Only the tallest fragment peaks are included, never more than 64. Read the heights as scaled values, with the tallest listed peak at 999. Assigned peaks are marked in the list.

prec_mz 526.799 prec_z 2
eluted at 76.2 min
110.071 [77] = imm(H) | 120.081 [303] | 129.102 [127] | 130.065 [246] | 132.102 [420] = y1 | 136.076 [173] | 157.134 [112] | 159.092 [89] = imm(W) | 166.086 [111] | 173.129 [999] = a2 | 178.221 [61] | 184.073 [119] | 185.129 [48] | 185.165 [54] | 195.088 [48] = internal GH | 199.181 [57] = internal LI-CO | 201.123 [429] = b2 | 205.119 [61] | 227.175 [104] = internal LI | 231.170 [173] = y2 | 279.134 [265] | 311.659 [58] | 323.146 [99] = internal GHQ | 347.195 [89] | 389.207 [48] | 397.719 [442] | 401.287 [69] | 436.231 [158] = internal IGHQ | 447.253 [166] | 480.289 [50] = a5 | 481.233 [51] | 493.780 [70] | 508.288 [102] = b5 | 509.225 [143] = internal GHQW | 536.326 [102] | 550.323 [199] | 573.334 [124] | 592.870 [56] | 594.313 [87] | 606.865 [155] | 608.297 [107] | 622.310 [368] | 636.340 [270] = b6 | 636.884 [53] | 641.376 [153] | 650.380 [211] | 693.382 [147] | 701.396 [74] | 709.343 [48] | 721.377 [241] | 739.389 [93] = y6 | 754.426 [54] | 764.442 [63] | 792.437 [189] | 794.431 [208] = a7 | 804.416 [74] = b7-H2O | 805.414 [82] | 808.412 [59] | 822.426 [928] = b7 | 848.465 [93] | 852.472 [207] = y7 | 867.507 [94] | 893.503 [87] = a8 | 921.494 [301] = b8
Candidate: SLIGHQWVL (99%)
Share of listed intensity explained: 48% | Backbone bonds with an ion: 6 of 8 | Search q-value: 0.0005 | Protein: Plasma kallikrein (KLKB1, P03952) | Position in protein: 422-430 | Taxon: Homo sapiens | Neutral mass: 1051.583 Da | Residues whose order the peaks leave open: S1-L2, G4-H5

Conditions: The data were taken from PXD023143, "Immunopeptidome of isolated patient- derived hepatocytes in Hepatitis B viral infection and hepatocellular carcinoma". Sample origin: Homo sapiens. HLA-I immunoprecipitation from isolated hepatocytes; peptides eluted with 0.15% TFA, 10 kDa filtered, C18/HLB desalted; nanoLC (50 cm C18, 2 h gradient) on Orbitrap Fusion Lumos, positive mode, DDA with HCD fragmentation. Experimental condition: extract: HLA-I bound peptides (immunoprecipitation). No protease was used to prepare these peptides. Spectra were recorded on Orbitrap Fusion Lumos using HCD fragmentation.